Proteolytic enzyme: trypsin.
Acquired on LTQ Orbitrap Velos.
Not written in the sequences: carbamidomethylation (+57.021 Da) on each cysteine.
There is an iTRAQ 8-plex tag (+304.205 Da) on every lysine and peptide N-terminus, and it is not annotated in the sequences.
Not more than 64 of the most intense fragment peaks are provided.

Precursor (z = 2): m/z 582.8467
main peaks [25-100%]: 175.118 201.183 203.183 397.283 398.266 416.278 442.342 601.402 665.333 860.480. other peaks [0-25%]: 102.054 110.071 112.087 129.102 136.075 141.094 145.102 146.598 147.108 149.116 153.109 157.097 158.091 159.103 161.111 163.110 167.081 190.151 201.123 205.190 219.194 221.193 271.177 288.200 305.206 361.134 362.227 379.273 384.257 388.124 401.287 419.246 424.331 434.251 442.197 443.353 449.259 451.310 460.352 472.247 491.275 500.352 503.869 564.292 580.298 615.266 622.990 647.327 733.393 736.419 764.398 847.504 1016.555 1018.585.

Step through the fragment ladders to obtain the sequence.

The uncharged mass of the precursor at m/z 582.8467 (2+) is 1163.679 Da.

y series, read from the C-terminus, starting from water plus a proton (19.018):
y1 175.118: +156.100 = R
y2 288.200: +113.082 = L/I
y3 401.287: +113.087 = L/I
y4 500.352: +99.065 = V
y5 601.402: +101.050 = T
From the final y ion to the whole peptide (MH+): 563.28 = an unassigned stretch

For the b series, read from the N-terminus and start from a proton (1.007):
b1 362.227: +361.220 = G with the terminal +304.21
b2 449.259: +87.032 = S
b3 564.292: +115.033 = maybe D
b4 665.333: +101.041 = T
b5 764.398: +99.065 = V
Between the last b ion and the whole peptide (MH+ - H2O): 382.28 = an unassigned stretch

Result: GS[115.033 Da]TVLLR, incomplete where a mass is shown. L is written for L/I.

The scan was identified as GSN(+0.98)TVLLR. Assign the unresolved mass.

N(+0.98) weighs 115.027, for the gap of 115.033.
The whole peptide comes to 1163.682 Da, against 1163.679 measured.

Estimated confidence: 99%
Explained peaks: 175.118: y1, 601.402: y5, 860.480: b6-17, 665.333: b4, 564.292: b3, 764.398: b5, 271.177: y2-17, 158.091: y1-17, 384.257: y3-17, 362.227: b1, 401.287: y3, 288.200: y2, 112.087: Imm-R-17, 449.259: b2, 647.327: b4-18, 500.352: y4